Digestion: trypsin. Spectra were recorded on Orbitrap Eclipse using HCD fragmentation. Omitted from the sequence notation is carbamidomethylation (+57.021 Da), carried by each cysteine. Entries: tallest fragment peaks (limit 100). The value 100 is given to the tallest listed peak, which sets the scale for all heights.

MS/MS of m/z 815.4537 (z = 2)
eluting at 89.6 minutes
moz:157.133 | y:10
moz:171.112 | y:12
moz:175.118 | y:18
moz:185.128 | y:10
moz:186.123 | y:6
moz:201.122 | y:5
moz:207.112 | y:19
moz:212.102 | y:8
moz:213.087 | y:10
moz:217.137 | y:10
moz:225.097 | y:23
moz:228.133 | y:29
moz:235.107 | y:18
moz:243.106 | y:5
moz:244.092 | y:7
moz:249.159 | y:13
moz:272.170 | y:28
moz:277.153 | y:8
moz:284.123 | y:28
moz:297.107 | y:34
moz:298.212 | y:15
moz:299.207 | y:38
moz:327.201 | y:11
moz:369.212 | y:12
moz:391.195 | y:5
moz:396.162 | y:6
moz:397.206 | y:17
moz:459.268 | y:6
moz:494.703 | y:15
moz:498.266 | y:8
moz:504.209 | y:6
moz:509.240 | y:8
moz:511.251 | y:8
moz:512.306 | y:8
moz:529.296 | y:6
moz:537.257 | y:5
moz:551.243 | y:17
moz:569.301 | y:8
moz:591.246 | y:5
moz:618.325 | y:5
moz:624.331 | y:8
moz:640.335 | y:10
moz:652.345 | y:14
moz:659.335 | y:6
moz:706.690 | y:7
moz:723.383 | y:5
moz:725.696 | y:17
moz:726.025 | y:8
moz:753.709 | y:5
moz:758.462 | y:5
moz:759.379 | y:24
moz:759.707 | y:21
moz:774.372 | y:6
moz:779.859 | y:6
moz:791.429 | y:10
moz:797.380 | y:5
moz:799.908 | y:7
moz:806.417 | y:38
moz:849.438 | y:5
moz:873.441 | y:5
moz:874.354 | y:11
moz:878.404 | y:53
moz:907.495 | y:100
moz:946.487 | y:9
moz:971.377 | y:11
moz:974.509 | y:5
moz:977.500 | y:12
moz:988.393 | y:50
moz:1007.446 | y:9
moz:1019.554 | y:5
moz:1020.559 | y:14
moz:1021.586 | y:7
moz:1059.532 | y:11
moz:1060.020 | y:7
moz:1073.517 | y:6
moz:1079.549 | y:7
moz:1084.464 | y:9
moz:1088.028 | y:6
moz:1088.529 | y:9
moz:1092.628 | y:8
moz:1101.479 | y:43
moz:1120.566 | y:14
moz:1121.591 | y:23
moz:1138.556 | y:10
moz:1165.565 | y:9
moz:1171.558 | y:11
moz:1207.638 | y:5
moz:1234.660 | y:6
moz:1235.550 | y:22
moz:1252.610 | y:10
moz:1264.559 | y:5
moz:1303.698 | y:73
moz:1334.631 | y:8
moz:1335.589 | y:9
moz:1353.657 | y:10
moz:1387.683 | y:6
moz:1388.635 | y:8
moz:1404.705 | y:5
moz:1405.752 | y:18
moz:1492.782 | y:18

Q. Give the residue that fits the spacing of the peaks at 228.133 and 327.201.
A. The spacing of 99.068 matches valine (V), whose residue mass is 99.068.

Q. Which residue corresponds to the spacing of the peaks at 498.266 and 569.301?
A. Delta = 71.035; match: alanine (A) (residue mass 71.037).

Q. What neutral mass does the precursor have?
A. First m/z − 1.00728, then × 2: 1628.893 Da.

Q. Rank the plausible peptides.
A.
- LGGVPDALPAVAAPEPR (90%)

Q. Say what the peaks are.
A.
  171.11 b2+
  175.12 y1+
  228.13 b3+
  272.17 y2+
  284.12 int(PDA)
  299.21 a4+
  327.20 b4+
  397.21 int(PDAL)
  498.27 y4+
  569.30 y5+
  640.34 y6+
  652.35 y13++
  907.50 y9+
  1303.70 y13+
Another precursor seems to contribute: AILVDLEPGTM[+15.9949]DSVR (2+, m/z 816.42): b2+ 185.13, b3+ 298.21, b5+ 512.31, y8+ 878.40, y9+ 1007.45, y11+ 1235.55